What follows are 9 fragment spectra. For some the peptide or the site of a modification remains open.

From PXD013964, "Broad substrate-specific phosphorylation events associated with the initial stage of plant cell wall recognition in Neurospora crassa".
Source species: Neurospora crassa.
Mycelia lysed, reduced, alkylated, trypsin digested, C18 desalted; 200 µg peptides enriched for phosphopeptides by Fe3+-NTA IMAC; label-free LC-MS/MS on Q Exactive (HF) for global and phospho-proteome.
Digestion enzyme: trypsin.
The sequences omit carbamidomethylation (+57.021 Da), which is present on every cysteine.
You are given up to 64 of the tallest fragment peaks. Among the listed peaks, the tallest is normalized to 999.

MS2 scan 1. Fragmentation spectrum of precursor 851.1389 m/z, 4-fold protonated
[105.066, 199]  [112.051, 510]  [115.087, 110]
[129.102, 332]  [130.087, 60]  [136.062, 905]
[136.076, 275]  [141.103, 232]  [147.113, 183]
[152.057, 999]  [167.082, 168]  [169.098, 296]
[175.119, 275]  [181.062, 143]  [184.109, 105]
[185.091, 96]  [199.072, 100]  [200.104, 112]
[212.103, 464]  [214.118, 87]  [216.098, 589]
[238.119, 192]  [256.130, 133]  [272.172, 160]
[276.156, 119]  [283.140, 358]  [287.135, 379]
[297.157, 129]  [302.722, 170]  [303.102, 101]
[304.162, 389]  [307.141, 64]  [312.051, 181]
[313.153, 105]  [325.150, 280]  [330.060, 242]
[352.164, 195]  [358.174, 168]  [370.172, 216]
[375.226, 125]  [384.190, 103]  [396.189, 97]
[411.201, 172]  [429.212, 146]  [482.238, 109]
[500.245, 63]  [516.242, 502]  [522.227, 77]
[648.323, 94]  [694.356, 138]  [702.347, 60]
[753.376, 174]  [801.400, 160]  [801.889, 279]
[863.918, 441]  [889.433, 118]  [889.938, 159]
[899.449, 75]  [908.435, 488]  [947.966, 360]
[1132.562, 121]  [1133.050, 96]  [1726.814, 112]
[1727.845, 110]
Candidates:
  SQAAAASGASS(ph)PAPNASPAPASSAYNKPYTGDVEK picked at isotope +1, possible
  SQAAAASGAS(ph)SPAPNASPAPASSAYNKPYTGDVEK picked at isotope +1, unlikely
  SQAAAASGASSPAPNAS(ph)PAPASSAYNKPYTGDVEK picked at isotope +1, unlikely
Positional isomers that this scan does not fully resolve.
Peak annotations (top candidate): 147.113 = y(1), 276.156 = y(2), 375.226 = y(3), 648.323 = y(6), 908.435 = y(8), 384.190 = y(10)(3+), 1726.814 = y(16), 863.918 = y(16)(2+), 899.449 = y(17)(2+), 947.966 = y(18)(2+), 1132.562 = y(22)(2+), 216.098 = b(2), 287.135 = b(3), 358.174 = b(4), 429.212 = b(5), 500.245 = b(6), 129.102 = y(1)-H2O, 130.087 = y(1)-NH3, 199.072 = b(2)-NH3, 411.201 = b(5)-H2O, 482.238 = b(6)-H2O, 214.118 = AAA internal, 238.119 = ASP-H2O internal, 256.130 = ASP internal, 283.140 = APN internal, 370.172 = PNAS internal, 136.076 = imm Y

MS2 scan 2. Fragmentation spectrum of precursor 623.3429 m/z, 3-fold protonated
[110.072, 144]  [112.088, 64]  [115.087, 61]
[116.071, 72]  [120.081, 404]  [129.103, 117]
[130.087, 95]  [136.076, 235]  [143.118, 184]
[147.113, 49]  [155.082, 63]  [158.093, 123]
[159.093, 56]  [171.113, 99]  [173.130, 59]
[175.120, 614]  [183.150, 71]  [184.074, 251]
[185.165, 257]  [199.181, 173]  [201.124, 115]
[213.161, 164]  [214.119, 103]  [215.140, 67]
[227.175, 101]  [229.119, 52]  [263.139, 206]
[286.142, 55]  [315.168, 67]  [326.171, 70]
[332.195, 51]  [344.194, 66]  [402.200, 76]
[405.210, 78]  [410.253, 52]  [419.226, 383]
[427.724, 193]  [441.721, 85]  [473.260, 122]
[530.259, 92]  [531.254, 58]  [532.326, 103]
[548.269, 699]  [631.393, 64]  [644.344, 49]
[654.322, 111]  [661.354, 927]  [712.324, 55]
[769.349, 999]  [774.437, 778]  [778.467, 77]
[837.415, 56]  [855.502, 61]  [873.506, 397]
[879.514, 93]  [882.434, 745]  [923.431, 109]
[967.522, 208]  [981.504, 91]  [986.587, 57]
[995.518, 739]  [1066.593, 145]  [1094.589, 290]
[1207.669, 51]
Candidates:
  GPVREDDILVLLE(me)SE(me)R, possible
Peak annotations: 175.120 = y(1), 405.210 = y(3), 548.269 = y(4), 661.354 = y(5), 774.437 = y(6), 873.506 = y(7), 986.587 = y(8), 155.082 = b(2), 410.253 = b(4), 654.322 = b(6), 769.349 = b(7), 882.434 = b(8), 441.721 = b(8)(2+), 995.518 = b(9), 1094.589 = b(10), 1207.669 = b(11), 158.093 = y(1)-NH3, 530.259 = y(4)-H2O, 855.502 = y(7)-H2O, 967.522 = a(9), 1066.593 = a(10), 185.165 = LV-CO internal, 199.181 = IL-CO internal, 201.124 = DI-CO internal, 213.161 = LV internal, 227.175 = IL internal, 229.119 = DI internal, 712.324 = PVREDD internal, 112.088 = imm R-NH3

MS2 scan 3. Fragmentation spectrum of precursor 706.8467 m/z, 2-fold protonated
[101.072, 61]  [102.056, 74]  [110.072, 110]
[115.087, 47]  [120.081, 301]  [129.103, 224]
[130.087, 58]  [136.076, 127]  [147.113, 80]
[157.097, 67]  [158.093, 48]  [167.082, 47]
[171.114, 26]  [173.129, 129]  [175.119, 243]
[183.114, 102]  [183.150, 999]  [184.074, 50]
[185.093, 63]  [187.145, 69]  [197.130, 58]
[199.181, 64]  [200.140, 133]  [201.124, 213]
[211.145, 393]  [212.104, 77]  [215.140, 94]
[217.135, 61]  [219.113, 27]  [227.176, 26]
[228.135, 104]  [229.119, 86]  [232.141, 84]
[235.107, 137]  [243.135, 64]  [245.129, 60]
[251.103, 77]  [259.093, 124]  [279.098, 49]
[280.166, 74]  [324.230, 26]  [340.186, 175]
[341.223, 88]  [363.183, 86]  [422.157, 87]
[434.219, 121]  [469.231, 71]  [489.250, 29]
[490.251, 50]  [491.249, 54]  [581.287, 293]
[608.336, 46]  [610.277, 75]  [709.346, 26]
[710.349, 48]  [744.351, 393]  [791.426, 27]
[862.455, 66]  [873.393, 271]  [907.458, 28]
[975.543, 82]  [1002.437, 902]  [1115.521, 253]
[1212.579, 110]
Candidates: unassigned

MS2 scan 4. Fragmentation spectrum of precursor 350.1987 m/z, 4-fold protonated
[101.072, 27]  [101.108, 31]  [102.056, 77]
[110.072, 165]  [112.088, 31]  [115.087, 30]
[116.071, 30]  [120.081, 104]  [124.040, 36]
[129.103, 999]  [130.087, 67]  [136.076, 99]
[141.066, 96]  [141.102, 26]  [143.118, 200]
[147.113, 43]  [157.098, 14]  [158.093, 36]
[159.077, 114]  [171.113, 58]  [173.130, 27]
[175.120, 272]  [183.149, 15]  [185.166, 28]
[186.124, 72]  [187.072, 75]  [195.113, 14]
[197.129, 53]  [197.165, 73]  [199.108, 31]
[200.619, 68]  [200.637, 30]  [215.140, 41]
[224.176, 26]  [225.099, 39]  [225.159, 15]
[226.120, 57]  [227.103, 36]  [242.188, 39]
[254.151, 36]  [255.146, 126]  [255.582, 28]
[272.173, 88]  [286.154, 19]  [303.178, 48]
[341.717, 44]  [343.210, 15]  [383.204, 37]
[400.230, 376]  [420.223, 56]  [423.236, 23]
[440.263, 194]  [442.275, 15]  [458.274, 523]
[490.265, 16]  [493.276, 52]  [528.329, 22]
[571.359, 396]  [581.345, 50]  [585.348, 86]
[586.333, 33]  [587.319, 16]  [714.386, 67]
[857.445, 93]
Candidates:
  LGEIKE(me)EGKPQR, likely
  LGEIKEE(me)GKPQR, unlikely
Positional isomers that this scan does not fully resolve.
Peak annotations (top candidate): 175.120 = y(1), 303.178 = y(2), 400.230 = y(3), 200.619 = y(3)(2+), 528.329 = y(4), 585.348 = y(5), 714.386 = y(6), 857.445 = y(7), 493.276 = y(8)(2+), 171.113 = b(2), 158.093 = y(1)-NH3, 286.154 = y(2)-NH3, 383.204 = y(3)-NH3, 420.223 = y(7)-H2O(2+), 143.118 = a(2), 101.072 = imm Q, 101.108 = imm K, 102.056 = imm E, 112.088 = imm R-NH3

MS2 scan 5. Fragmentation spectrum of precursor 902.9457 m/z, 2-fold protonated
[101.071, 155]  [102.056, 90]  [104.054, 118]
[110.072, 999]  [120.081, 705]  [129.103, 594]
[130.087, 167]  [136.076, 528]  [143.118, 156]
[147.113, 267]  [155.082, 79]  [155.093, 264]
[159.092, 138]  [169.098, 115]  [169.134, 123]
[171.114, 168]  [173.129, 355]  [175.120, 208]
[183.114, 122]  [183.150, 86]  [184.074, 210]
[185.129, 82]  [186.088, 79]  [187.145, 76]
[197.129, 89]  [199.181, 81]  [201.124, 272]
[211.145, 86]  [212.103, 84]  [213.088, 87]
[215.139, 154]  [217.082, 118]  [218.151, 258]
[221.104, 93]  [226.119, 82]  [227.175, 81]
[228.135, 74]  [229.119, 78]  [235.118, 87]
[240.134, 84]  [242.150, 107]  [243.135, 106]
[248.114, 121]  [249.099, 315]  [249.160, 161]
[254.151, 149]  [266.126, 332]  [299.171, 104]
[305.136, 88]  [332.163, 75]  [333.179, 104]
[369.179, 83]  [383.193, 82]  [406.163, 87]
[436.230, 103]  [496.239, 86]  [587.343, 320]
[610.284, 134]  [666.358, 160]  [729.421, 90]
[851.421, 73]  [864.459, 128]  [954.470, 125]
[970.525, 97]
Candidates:
  HQGLFE(me)DLLQNYDAK, possible
  HQGLFED(me)LLQNYDAK, unlikely
Positional isomers that this scan does not fully resolve.
Peak annotations (top candidate): 147.113 = y(1), 218.151 = y(2), 333.179 = y(3), 496.239 = y(4), 610.284 = y(5), 851.421 = y(7), 266.126 = b(2), 436.230 = b(4), 954.470 = b(8), 129.103 = y(1)-H2O, 130.087 = y(1)-NH3, 201.124 = y(2)-NH3, 248.114 = b(2)-H2O, 249.099 = b(2)-NH3, 305.136 = b(3)-H2O, 143.118 = GL-CO internal, 171.114 = GL internal, 186.088 = QG internal, 199.181 = LL-CO internal, 227.175 = LL internal, 229.119 = DL internal, 242.150 = LQ internal, 299.171 = QGL internal, 406.163 = FE(me)D internal, 101.071 = imm Q, 110.072 = imm H, 120.081 = imm F, 136.076 = imm Y

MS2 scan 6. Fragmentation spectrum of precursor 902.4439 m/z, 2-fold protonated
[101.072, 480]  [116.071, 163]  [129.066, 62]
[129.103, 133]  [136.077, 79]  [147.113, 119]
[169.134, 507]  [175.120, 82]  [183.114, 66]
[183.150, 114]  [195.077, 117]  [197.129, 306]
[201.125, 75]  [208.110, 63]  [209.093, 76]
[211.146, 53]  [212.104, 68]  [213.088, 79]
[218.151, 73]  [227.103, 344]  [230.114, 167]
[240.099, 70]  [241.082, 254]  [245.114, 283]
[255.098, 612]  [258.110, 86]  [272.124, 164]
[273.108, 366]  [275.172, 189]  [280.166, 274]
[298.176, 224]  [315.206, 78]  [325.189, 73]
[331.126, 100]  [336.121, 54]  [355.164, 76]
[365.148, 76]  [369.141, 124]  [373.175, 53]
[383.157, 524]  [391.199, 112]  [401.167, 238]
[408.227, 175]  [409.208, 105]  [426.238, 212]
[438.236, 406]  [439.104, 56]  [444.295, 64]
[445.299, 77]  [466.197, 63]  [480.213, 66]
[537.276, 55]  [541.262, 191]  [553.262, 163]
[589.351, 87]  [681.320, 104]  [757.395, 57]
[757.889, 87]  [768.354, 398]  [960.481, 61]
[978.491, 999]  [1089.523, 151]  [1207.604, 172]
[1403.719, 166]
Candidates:
  EE(me)QPVTQPISQDYGAK, possible
  E(me)EQPVTQPISQDYGAK, possible
Positional isomers that this scan does not fully resolve.
Peak annotations (top candidate): 147.113 = y(1), 218.151 = y(2), 275.172 = y(3), 438.236 = y(4), 553.262 = y(5), 681.320 = y(6), 768.354 = y(7), 978.491 = y(9), 1207.604 = y(11), 1403.719 = y(13), 273.108 = b(2), 401.167 = b(3), 129.103 = y(1)-H2O, 201.125 = y(2)-NH3, 960.481 = y(9)-H2O, 1089.523 = y(10)-NH3, 255.098 = b(2)-H2O, 383.157 = b(3)-H2O, 480.213 = b(4)-H2O, 245.114 = a(2), 373.175 = a(3), 129.066 = GA internal, 169.134 = PV-CO internal, 183.150 = PI-CO internal, 197.129 = PV internal, 211.146 = PI internal, 212.104 = TQ-H2O internal, 230.114 = TQ internal, 272.124 = E(me)Q internal, 280.166 = PVT-H2O internal, 298.176 = PVT internal, 325.189 = QPV internal, 331.126 = SQD internal, 336.121 = DYG internal, 426.238 = QPVT internal, 541.262 = PISQD internal, 101.072 = imm Q, 136.077 = imm Y

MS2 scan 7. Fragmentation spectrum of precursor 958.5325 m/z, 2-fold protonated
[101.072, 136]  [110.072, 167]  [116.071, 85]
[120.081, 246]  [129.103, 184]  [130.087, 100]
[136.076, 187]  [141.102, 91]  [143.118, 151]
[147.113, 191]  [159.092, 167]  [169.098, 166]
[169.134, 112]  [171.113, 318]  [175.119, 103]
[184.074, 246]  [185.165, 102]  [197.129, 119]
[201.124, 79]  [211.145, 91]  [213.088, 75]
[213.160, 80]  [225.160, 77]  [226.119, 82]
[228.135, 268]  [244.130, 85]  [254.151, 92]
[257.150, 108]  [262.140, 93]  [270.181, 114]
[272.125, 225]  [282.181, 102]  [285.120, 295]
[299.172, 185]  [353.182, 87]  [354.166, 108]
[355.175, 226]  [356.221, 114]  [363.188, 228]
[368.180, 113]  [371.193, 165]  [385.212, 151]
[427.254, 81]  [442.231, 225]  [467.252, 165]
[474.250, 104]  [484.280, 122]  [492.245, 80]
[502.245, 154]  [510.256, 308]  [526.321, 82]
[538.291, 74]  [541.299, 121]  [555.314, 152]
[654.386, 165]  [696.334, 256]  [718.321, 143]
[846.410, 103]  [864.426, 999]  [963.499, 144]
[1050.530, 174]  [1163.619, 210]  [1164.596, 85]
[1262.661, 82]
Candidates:
  VAVQE(me)LVLSVPAWFTDK, probable
Modifications: methylation on E5
Chemical formula: C91H142N20O25
Precursor mass error: +2.6 ppm
Explained intensity: 72%
Bond coverage: 13 of 16
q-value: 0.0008
Order taken from the database: V1-A2, Q4-E5, P11-A12
Peak annotations: 147.113 = y(1), 262.140 = y(2), 363.188 = y(3), 510.256 = y(4), 696.334 = y(5), 864.426 = y(7), 963.499 = y(8), 1050.530 = y(9), 1163.619 = y(10), 171.113 = b(2), 270.181 = b(3), 541.299 = b(5), 654.386 = b(6), 129.103 = y(1)-H2O, 130.087 = y(1)-NH3, 244.130 = y(2)-H2O, 492.245 = y(4)-H2O, 846.410 = y(7)-H2O, 143.118 = a(2), 141.102 = PA-CO internal, 169.098 = PA internal, 169.134 = VP-CO internal, 185.165 = LV-CO internal, 197.129 = VP internal, 201.124 = LS internal, 213.160 = LV internal, 228.135 = VQ internal, 257.150 = E(me)L internal, 272.125 = QE(me) internal, 299.172 = AVQ internal, 353.182 = VQE(me)-H2O internal, 355.175 = PAW internal, 356.221 = E(me)LV internal, 371.193 = VQE(me) internal, 442.231 = AVQE(me) internal, 484.280 = VQE(me)L internal, 502.245 = PAWF internal, 718.321 = PAWFTD internal, 101.072 = imm Q, 120.081 = imm F, 159.092 = imm W

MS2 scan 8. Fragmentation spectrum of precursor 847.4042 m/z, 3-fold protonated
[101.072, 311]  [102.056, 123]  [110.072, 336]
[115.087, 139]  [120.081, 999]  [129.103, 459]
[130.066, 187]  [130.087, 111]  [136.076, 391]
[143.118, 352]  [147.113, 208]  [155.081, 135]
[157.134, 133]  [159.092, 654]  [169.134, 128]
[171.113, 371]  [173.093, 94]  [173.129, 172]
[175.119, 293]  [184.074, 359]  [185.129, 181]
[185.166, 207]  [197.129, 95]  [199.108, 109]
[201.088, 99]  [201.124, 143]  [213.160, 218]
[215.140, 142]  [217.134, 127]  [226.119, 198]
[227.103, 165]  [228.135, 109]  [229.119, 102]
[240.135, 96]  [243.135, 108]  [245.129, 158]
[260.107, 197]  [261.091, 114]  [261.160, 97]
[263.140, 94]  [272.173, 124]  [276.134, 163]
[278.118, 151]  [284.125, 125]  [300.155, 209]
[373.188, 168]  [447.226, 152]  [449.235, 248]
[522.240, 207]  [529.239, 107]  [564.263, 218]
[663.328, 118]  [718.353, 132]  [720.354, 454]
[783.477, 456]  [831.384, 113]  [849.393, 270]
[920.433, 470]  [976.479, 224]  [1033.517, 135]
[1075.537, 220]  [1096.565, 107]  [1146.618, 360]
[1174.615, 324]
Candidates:
  GLEFVEFQPEGSWLAEGVDSNTK picked at isotope +1, probable
Modifications: none
Chemical formula: C114H167N27O39
Explained intensity: 46%
Bond coverage: 11 of 22
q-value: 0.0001
Order taken from the database: G1-L2, V5-W13, S20-T22
Peak annotations: 147.113 = y(1), 449.235 = y(4), 564.263 = y(5), 663.328 = y(6), 720.354 = y(7), 849.393 = y(8), 920.433 = y(9), 1033.517 = y(10), 171.113 = b(2), 300.155 = b(3), 447.226 = b(4), 129.103 = y(1)-H2O, 130.087 = y(1)-NH3, 173.093 = y(3)-NH3(2+), 831.384 = y(8)-H2O, 143.118 = a(2), 284.125 = PEG internal, 373.188 = FQP internal, 101.072 = imm Q, 102.056 = imm E, 120.081 = imm F, 159.092 = imm W

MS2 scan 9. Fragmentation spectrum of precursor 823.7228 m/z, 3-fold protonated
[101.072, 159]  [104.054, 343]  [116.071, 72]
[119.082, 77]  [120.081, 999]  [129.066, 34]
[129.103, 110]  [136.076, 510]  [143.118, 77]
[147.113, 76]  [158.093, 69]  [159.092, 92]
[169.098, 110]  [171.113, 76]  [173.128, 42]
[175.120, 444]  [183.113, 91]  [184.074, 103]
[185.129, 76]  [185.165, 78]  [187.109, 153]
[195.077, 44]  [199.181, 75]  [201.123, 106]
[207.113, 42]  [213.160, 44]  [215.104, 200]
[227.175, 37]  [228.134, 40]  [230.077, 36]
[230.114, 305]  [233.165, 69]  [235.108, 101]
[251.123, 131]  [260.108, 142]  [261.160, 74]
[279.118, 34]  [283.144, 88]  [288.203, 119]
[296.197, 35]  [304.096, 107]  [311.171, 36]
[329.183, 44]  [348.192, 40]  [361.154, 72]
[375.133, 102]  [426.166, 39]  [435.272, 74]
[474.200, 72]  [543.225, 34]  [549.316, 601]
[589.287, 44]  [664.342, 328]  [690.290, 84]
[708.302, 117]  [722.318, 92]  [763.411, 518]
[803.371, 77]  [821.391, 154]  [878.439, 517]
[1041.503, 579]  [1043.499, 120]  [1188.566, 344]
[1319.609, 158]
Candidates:
  VDMGASFIVTQMFYDVDNFLR picked at isotope +1, likely
  VDMGASFIVTQ(deam)MFYDVDNFLR, unlikely
The 1 Da shift has two readings: isotope or deamidation.
Peak annotations (top candidate): 175.120 = y(1), 288.203 = y(2), 435.272 = y(3), 549.316 = y(4), 664.342 = y(5), 763.411 = y(6), 878.439 = y(7), 1041.503 = y(8), 1188.566 = y(9), 1319.609 = y(10), 215.104 = b(2), 474.200 = b(5), 708.302 = b(7), 821.391 = b(8), 158.093 = y(1)-NH3, 543.225 = b(6)-H2O, 690.290 = b(7)-H2O, 803.371 = b(8)-H2O, 187.109 = a(2), 129.066 = GA internal, 173.128 = VT-CO internal, 183.113 = VT-H2O internal, 185.165 = IV-CO internal, 201.123 = VT internal, 207.113 = SF-CO internal, 213.160 = IV internal, 230.077 = DN internal, 230.114 = TQ internal, 233.165 = FI-CO internal, 235.108 = SF internal, 251.123 = MF-CO internal, 260.108 = QM internal, 261.160 = FI internal, 279.118 = MF internal, 304.096 = DMG internal, 311.171 = VTQ-H2O internal, 329.183 = VTQ internal, 348.192 = SFI internal, 361.154 = TQM internal, 375.133 = DMGA internal, 426.166 = FYD internal, 101.072 = imm Q, 104.054 = imm M, 120.081 = imm F, 136.076 = imm Y